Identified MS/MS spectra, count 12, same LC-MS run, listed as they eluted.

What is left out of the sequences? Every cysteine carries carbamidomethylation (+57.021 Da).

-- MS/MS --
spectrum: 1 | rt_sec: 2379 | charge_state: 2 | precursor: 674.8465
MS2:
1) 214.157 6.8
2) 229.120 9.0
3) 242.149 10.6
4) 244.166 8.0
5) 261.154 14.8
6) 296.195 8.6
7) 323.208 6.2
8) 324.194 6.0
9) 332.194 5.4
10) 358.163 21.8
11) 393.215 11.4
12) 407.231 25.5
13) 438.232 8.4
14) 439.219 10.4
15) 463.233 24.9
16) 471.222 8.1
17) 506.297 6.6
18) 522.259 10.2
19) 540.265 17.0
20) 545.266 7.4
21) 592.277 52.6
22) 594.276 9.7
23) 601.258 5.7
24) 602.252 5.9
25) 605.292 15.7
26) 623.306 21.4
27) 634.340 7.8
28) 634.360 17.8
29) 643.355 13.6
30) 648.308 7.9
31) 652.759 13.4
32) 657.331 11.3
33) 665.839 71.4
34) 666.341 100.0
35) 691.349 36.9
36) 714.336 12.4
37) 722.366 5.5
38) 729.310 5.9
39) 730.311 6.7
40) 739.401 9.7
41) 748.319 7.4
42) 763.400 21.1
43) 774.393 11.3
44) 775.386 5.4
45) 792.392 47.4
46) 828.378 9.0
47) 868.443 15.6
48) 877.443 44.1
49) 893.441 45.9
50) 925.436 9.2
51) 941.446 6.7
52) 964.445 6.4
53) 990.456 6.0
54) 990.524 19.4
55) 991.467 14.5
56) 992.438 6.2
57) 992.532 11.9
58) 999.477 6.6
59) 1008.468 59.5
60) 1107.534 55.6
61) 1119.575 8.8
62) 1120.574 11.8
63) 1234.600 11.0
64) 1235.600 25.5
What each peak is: 214.157 a2, 229.120 int VE, 242.149 b2, 261.154 y2, 323.208 b3-H2O, 324.194 b3-NH3, 332.194 y3, 438.232 b4-H2O, 439.219 b4-NH3, 463.233 y4, 540.265 b5-NH3, 545.266 y10-H2O++, 592.277 y5, 665.839 p-H2O++, 666.341 p-H2O++ iso1, 691.349 y6, 739.401 b7-H2O, 792.392 y7, 868.443 b8-H2O, 893.441 y8, 990.456 y9-H2O, 999.477 b9-H2O, 1008.468 y9, 1107.534 y10
Peptide call: QLVDTTVEMANK
Posterior probability: 0.99

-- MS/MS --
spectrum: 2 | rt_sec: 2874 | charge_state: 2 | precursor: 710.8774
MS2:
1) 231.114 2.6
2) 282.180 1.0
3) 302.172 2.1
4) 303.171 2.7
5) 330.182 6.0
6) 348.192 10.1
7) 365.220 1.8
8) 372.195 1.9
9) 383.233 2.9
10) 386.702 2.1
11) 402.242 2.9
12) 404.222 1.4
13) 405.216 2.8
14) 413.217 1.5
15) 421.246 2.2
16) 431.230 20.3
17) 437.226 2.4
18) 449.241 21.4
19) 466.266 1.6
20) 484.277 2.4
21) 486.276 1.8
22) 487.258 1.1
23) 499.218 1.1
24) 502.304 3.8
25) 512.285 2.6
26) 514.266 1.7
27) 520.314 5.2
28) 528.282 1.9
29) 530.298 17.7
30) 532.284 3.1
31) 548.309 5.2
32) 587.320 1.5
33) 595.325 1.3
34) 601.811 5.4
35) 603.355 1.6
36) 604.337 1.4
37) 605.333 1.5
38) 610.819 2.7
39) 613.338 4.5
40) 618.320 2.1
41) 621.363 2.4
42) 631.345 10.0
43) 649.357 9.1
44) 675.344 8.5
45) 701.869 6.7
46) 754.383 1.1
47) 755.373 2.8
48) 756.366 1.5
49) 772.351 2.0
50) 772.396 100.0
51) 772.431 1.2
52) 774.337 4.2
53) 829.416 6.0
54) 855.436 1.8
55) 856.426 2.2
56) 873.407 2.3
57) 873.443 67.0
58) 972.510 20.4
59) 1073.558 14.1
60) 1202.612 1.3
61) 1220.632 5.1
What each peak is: 302.172 int TVT, 330.182 b3-H2O, 348.192 b3, 386.702 y7++, 402.242 y3, 421.246 a4, 431.230 b4-H2O, 437.226 y8++, 449.241 b4, 499.218 int PGSEQ, 514.266 y4-NH3, 520.314 a5, 528.282 y10-H2O++, 530.298 b5-H2O, 548.309 b5, 601.811 y11-H2O++, 610.819 y11++, 618.320 y5, 621.363 a6, 631.345 b6-H2O, 649.357 b6, 675.344 y6, 701.869 p-H2O++, 754.383 y7-H2O, 755.373 y7-NH3, 772.396 y7, 855.436 y8-H2O, 856.426 y8-NH3, 873.443 y8, 972.510 y9, 1073.558 y10, 1202.612 y11-H2O, 1220.632 y11
Peptide call: SLFTVTPGSEQVR
Posterior probability: 0.99

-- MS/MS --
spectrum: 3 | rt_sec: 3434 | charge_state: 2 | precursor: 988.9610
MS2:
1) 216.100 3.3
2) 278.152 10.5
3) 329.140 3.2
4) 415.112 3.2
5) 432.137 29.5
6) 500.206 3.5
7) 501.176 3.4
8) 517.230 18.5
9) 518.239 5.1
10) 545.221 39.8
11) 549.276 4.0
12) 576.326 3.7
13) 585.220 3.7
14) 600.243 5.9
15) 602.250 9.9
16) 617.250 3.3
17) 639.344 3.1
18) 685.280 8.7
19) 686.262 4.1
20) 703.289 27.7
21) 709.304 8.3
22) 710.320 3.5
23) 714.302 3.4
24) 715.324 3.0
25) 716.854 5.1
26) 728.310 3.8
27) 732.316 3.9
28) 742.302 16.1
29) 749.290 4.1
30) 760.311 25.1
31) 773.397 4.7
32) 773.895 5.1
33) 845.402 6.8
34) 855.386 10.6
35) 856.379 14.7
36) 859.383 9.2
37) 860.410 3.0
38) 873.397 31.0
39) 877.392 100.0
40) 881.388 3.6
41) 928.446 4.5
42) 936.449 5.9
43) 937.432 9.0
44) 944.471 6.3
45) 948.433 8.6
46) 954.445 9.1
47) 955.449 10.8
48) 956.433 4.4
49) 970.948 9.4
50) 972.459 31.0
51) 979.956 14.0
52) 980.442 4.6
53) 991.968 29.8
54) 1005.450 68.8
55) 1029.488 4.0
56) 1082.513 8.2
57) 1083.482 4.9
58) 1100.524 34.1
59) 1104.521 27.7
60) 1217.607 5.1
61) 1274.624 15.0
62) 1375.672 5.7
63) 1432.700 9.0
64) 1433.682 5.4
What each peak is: 216.100 int GTG, 278.152 y2, 415.112 b4-NH3, 432.137 b4, 501.176 int PACGD, 517.230 a5, 545.221 b5, 549.276 y5, 585.220 b6-NH3, 600.243 int PACGDV, 602.250 b6, 685.280 b7-H2O, 686.262 b7-NH3, 703.289 b7, 709.304 y6, 716.854 y15++, 732.316 a8, 742.302 b8-H2O, 760.311 b8, 773.397 y16++, 773.895 y16++ iso1, 845.402 a9, 855.386 b9-H2O, 856.379 b9-NH3, 859.383 y8-H2O, 873.397 b9, 877.392 y8, 936.449 y19-H2O++, 944.471 a10, 948.433 y9, 954.445 b10-H2O, 955.449 b10-NH3, 972.459 b10, 979.956 p-H2O++, 980.442 p-NH3++, 1005.450 y10, 1029.488 b11, 1082.513 b12-H2O, 1100.524 b12, 1104.521 y11, 1217.607 y12, 1274.624 y13, 1375.672 y14, 1432.700 y15
Peptide call: SNDDIGTGLVGAPACGDVMK
Posterior probability: 0.99

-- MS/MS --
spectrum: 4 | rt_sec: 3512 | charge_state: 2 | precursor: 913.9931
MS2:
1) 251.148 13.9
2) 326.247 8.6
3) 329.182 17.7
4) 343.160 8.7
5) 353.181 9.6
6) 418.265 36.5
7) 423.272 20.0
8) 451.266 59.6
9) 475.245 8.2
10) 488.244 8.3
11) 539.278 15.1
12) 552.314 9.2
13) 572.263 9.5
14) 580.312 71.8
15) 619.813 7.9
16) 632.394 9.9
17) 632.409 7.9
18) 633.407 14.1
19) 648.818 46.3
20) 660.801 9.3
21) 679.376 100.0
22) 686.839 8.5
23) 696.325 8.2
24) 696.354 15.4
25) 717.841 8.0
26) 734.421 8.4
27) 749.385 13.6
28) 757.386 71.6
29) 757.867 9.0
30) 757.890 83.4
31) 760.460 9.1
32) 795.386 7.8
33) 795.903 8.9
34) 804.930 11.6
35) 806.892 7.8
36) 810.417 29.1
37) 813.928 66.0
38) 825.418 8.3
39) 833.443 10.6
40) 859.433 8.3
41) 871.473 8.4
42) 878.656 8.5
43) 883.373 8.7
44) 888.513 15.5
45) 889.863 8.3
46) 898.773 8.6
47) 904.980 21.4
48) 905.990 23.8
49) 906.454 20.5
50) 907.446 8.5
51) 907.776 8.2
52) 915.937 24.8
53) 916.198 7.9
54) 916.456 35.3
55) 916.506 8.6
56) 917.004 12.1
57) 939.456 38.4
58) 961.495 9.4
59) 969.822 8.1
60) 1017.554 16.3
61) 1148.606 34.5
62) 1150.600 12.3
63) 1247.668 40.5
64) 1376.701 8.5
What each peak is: 251.148 int LH, 418.265 y4, 423.272 a4, 451.266 b4, 552.314 a5, 580.312 b5, 632.394 y6, 648.818 b11++, 679.376 b6, 696.354 b12-H2O++, 757.386 y13++, 757.890 y13++ iso1, 760.460 y7, 804.930 y14-H2O++, 810.417 b7, 813.928 y14++, 871.473 y8-NH3, 888.513 y8, 904.980 p-H2O++, 939.456 b8, 1017.554 y9, 1148.606 y10, 1247.668 y11, 1376.701 y12
Peptide call: SILHEVMEQQTLSIAK
Posterior probability: 0.99

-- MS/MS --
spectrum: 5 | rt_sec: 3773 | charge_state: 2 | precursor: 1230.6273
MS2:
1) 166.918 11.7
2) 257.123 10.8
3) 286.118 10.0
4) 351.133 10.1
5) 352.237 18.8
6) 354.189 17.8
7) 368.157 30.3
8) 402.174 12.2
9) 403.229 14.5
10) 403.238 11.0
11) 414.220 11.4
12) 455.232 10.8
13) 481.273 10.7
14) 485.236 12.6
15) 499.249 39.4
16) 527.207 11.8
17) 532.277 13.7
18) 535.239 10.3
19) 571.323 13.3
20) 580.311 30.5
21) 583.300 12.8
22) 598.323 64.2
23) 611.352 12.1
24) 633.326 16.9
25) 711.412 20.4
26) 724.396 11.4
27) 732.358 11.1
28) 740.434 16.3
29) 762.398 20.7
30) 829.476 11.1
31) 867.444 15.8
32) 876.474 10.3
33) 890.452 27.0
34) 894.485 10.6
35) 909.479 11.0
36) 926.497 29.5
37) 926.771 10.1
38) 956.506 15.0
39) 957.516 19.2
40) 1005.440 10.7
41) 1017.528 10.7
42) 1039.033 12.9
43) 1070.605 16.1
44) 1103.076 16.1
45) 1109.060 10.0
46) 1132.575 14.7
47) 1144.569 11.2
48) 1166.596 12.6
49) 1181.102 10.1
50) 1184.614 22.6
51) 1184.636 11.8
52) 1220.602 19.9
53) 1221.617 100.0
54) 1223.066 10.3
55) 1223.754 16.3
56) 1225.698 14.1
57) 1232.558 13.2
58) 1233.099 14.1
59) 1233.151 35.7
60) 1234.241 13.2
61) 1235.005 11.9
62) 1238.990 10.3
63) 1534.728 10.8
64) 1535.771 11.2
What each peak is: 368.157 b3-H2O, 499.249 b4, 580.311 b5-H2O, 598.323 b5, 711.412 b6, 890.452 y7, 909.479 b8-NH3, 926.497 b8, 1220.602 y10, 1221.617 p-H2O++, 1534.728 y14
Peptide call: EQQIVIQSSGGLSKDEIENMVR
Posterior probability: 0.90

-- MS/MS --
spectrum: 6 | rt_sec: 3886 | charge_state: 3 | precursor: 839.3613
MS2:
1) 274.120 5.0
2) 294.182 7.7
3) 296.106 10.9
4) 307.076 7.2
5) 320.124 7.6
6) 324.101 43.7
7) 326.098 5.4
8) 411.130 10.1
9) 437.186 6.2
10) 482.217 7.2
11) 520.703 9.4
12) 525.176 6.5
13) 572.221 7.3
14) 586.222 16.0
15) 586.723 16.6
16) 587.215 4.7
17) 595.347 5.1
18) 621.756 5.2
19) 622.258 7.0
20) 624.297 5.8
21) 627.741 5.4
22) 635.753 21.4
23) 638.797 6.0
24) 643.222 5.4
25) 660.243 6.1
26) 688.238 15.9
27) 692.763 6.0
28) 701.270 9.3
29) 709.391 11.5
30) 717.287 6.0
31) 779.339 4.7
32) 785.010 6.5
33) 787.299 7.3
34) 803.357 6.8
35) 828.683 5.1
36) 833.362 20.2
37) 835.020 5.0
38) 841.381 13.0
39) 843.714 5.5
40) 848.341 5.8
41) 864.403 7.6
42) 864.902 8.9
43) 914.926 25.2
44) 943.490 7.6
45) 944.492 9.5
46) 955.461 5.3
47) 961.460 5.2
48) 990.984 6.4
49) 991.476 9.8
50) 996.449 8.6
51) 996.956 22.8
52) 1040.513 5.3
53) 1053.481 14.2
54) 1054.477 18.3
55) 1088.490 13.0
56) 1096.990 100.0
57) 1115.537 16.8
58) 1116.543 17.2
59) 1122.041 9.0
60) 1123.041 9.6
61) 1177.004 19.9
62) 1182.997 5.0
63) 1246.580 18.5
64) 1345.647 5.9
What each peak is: 294.182 y2, 296.106 a2, 324.101 b2, 411.130 b3, 520.703 b9++, 525.176 b4, 586.222 b10++, 586.723 b10++ iso1, 595.347 y5, 635.753 b11++, 660.243 a5, 688.238 b5, 692.763 b12-NH3++, 701.270 b12++, 709.391 y6, 785.010 y21+++, 787.299 b14++, 833.362 p-H2O+++, 864.403 y16++, 864.902 y16++ iso1, 914.926 y17++, 943.490 y8, 996.449 y18++, 1040.513 y9-H2O, 1053.481 y19++, 1088.490 y20-NH3++, 1096.990 y20++, 1115.537 y10, 1116.543 y10 iso1, 1177.004 y21++, 1246.580 y11, 1345.647 y12
Peptide call: YCSNYTGGHMVMGDSFNTSLFK
Posterior probability: 0.99

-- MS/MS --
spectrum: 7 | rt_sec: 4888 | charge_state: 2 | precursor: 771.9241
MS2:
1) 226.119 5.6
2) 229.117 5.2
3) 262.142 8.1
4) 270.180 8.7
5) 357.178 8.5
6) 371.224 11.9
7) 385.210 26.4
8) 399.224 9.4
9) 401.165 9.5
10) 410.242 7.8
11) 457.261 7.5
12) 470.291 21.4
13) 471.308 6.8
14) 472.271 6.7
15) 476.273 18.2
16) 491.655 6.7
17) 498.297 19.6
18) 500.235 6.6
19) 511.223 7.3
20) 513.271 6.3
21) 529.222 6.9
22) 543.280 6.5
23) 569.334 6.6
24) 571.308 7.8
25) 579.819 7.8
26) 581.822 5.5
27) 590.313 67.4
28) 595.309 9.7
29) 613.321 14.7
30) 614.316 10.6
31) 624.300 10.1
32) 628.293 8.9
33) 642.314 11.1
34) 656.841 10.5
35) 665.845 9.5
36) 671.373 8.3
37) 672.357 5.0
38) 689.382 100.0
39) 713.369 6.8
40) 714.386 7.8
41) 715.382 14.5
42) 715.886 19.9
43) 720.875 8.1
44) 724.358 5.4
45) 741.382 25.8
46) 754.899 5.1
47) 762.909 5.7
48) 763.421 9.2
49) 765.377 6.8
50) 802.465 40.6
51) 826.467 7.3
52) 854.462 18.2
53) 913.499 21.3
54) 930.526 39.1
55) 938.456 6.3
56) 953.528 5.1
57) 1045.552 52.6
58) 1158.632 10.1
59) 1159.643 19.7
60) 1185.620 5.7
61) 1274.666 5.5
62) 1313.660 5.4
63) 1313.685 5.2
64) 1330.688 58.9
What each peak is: 229.117 int DL, 262.142 y2, 270.180 b3, 357.178 int LDQ, 385.210 b4, 401.165 int GDLD, 457.261 y8-NH3++, 476.273 y4, 498.297 b5, 571.308 y10-NH3++, 579.819 y10++, 590.313 y5, 595.309 b6-H2O, 613.321 b6, 656.841 y12-H2O++, 665.845 y12++, 671.373 y6-H2O, 672.357 y6-NH3, 689.382 y6, 715.382 y13++, 715.886 y13++ iso1, 724.358 b7-NH3, 741.382 b7, 762.909 p-H2O++, 763.421 p-NH3++, 802.465 y7, 826.467 a8, 854.462 b8, 913.499 y8-NH3, 930.526 y8, 953.528 b9, 1045.552 y9, 1158.632 y10, 1313.660 y12-NH3, 1330.688 y12
Peptide call: LVGDLDQIVNTLDK
Posterior probability: 0.99

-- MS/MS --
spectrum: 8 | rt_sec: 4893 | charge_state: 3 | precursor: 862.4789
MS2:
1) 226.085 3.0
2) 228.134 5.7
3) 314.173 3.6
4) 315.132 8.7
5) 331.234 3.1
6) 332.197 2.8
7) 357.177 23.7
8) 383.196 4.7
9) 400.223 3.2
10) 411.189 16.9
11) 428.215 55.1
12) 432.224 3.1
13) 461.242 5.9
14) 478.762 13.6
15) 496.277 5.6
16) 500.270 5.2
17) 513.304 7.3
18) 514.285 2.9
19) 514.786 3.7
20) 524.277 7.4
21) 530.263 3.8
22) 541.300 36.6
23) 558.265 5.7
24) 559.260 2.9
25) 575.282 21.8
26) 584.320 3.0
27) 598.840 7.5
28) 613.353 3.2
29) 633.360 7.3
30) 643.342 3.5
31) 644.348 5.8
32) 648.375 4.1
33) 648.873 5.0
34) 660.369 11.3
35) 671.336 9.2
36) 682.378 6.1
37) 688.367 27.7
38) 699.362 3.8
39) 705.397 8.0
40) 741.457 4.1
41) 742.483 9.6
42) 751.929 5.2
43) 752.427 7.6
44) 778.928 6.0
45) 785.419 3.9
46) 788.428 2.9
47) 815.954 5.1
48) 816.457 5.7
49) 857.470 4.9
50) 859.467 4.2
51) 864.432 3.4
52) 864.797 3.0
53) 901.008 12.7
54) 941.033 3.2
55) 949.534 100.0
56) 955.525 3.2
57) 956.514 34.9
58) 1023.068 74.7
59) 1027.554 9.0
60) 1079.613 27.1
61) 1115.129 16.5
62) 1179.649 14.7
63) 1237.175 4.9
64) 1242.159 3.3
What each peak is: 228.134 b2, 314.173 int EAI, 315.132 int NEA, 331.234 y3, 332.197 int AIF, 357.177 b3, 411.189 b4-NH3, 428.215 b4, 461.242 int EAIF, 513.304 a5, 524.277 b5-NH3, 541.300 b5, 660.369 a6, 671.336 b6-NH3, 688.367 b6, 742.483 y8, 751.929 y16++, 752.427 y16++ iso1, 785.419 b7, 815.954 y17++, 816.457 y17++ iso1, 901.008 y19++, 949.534 y20++, 955.525 b9, 1023.068 y21++, 1079.613 y22++, 1115.129 y23++, 1179.649 y24++
Peptide call: INEAIFPGLQGGPHNNAIGAIAVALK
Posterior probability: 0.90

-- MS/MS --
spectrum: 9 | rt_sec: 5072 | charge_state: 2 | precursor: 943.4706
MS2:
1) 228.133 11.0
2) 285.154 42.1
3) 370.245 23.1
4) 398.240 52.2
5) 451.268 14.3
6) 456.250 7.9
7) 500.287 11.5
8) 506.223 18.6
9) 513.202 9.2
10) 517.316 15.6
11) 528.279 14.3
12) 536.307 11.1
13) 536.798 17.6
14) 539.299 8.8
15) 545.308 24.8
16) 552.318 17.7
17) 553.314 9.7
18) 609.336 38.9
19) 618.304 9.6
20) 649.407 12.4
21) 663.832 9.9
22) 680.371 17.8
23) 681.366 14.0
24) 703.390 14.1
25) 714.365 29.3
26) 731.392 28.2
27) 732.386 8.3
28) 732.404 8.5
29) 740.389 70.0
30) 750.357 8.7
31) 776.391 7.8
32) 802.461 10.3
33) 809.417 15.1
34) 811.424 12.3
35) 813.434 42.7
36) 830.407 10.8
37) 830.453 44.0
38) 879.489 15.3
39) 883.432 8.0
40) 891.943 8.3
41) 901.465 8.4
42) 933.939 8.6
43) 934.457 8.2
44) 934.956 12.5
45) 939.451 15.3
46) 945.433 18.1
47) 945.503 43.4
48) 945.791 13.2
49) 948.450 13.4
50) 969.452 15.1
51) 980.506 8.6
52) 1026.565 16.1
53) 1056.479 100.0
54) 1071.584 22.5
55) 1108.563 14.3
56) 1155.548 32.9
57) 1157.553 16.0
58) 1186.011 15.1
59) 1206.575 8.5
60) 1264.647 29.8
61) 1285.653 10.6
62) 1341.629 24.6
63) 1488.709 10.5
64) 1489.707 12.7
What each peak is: 228.133 b2, 285.154 b3, 370.245 a4, 398.240 b4, 451.268 y3, 517.316 a5, 528.279 b5-NH3, 545.308 b5, 552.318 y4, 609.336 y5, 680.371 y6, 703.390 a6, 714.365 b6-NH3, 731.392 b6, 802.461 a7, 809.417 y7, 813.434 b7-NH3, 830.453 b7, 934.457 p-H2O++, 934.956 p-NH3++, 969.452 y8, 1056.479 y9, 1155.548 y10, 1206.575 b10, 1341.629 y11, 1488.709 y12, 1489.707 y12 iso1
Peptide call: NIGIFWVSCEAGTYIR
Posterior probability: 0.99

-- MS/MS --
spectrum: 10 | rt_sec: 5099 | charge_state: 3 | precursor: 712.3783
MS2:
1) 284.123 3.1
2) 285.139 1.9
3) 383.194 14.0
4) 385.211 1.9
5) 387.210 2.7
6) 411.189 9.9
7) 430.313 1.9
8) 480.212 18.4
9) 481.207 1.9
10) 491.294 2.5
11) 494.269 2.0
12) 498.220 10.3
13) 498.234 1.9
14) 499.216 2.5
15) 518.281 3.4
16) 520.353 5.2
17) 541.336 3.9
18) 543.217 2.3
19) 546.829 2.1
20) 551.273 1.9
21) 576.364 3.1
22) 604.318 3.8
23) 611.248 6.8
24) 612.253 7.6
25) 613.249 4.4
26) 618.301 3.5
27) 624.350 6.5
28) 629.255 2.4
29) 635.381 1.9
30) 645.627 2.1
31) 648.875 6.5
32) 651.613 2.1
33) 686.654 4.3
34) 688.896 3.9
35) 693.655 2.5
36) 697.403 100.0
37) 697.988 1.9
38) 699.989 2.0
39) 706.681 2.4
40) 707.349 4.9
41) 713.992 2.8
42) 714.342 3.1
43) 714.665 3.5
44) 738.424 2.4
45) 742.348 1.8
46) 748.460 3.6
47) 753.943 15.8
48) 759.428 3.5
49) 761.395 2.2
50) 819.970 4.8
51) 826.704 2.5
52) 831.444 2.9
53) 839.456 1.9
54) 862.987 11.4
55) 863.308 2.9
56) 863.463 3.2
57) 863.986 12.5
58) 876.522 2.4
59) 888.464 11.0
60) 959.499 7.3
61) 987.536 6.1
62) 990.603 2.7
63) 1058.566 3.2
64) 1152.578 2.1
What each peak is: 284.123 a3, 383.194 a4, 411.189 b4, 480.212 b5-H2O, 494.269 y8++, 498.220 b5, 518.281 y4, 520.353 int PPLVL, 611.248 b6-H2O, 629.255 b6, 635.381 int PPLVLD, 648.875 y11++, 688.896 y12-NH3++, 697.403 y12++, 742.348 b7, 753.943 y13++, 759.428 y6, 862.987 y15++, 987.536 y8
Peptide call: [Gln->pyro-Glu]-QEAVSMIPPLVLDIQPHHK
Posterior probability: 0.90

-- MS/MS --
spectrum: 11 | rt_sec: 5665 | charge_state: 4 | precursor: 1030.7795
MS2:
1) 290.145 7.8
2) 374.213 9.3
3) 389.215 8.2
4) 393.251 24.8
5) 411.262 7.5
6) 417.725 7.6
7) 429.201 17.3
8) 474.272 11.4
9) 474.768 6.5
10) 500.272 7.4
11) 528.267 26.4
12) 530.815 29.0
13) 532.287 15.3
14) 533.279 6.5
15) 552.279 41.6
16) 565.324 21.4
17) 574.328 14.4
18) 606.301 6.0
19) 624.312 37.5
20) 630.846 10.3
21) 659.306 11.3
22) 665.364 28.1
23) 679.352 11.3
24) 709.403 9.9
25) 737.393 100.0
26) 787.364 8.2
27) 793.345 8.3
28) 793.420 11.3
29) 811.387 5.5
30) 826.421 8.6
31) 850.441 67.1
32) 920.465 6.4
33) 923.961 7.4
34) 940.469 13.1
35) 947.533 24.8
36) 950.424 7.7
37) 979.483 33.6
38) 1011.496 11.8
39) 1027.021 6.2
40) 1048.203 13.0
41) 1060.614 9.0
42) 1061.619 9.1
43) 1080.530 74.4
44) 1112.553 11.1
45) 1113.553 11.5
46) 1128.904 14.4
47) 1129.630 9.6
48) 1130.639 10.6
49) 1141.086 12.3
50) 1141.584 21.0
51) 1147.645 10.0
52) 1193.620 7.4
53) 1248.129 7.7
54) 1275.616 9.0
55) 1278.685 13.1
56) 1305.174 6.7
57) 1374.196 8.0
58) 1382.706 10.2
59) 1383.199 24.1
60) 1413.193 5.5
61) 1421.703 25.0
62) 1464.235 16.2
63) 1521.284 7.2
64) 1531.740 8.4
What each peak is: 290.145 y2, 389.215 y3, 411.262 int PILS, 417.725 b8++, 474.272 b9++, 530.815 b10++, 552.279 y4, 565.324 b11-H2O++, 574.328 b11++, 606.301 b6-H2O, 624.312 b6, 630.846 b12-H2O++, 665.364 y5, 709.403 a7, 737.393 b7, 793.420 y6, 850.441 y7, 920.465 y16++, 947.533 b9, 979.483 y8, 1027.021 b19-H2O++, 1060.614 b10, 1061.619 b10 iso1, 1080.530 y9, 1129.630 b11-H2O, 1130.639 b11-H2O iso1, 1141.086 b21++, 1141.584 b21++ iso1, 1147.645 b11, 1193.620 y10, 1278.685 b12, 1374.196 b26-NH3++, 1382.706 b26++, 1383.199 b26++ iso1, 1413.193 y25-NH3++, 1421.703 y25++, 1464.235 b27++
Peptide call: HGSITQIPILSMPNDDITHPIPDLTGYITEGQIYVDR
Posterior probability: 0.99

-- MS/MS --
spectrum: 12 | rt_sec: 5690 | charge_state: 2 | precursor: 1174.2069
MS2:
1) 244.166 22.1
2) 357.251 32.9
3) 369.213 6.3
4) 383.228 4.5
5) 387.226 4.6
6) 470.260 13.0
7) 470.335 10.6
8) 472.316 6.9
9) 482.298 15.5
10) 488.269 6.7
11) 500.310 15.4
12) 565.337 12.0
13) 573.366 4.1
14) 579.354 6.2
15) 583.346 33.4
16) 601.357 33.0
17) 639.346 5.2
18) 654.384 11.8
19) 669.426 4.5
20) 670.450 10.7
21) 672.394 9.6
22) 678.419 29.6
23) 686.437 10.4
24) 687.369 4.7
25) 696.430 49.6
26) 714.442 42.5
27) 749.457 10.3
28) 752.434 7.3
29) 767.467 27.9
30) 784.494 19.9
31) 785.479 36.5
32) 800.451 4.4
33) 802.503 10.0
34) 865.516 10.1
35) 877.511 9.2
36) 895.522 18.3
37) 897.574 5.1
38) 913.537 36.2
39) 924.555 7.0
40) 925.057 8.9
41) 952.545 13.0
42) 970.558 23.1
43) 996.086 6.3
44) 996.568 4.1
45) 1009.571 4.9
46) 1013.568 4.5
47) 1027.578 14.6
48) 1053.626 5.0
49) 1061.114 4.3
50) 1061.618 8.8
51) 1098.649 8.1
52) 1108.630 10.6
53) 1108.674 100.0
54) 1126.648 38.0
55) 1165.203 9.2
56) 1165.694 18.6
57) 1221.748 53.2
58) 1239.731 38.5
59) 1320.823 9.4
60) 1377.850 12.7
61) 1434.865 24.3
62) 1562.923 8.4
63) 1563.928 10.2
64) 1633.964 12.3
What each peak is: 244.166 y2, 357.251 y3, 383.228 b4-H2O, 387.226 int LSSV, 470.335 y4, 472.316 a5, 482.298 b5-H2O, 500.310 b5, 583.346 b6-H2O, 601.357 b6, 639.346 int PNINSL, 670.450 y6, 696.430 b7-H2O, 714.442 b7, 767.467 b8-H2O, 784.494 y7, 785.479 b8, 865.516 y17-NH3++, 895.522 b9-H2O, 897.574 y8, 913.537 b9, 924.555 y18++, 925.057 y18++ iso1, 952.545 b10-H2O, 970.558 b10, 1009.571 b11-H2O, 1027.578 b11, 1061.114 y21++, 1061.618 y21++ iso1, 1098.649 a12, 1108.630 b12-H2O, 1108.674 y10, 1126.648 b12, 1165.203 p-H2O++, 1165.694 p-NH3++, 1221.748 y11, 1239.731 b13, 1320.823 y12, 1377.850 y13, 1434.865 y14, 1562.923 y15, 1563.928 b16, 1633.964 y16
Peptide call: LLSSVTIAQGGVLPNINSLLLPK
Posterior probability: 0.99

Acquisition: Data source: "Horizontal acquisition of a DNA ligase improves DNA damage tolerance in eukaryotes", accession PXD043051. This one is from Adineta vaga. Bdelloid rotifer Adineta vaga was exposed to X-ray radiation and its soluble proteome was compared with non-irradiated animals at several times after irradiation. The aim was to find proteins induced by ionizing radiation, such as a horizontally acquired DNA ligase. Sample conditions: material: whole animal soluble protein extract. Protease: trypsin. Instrument | timsTOF Pro.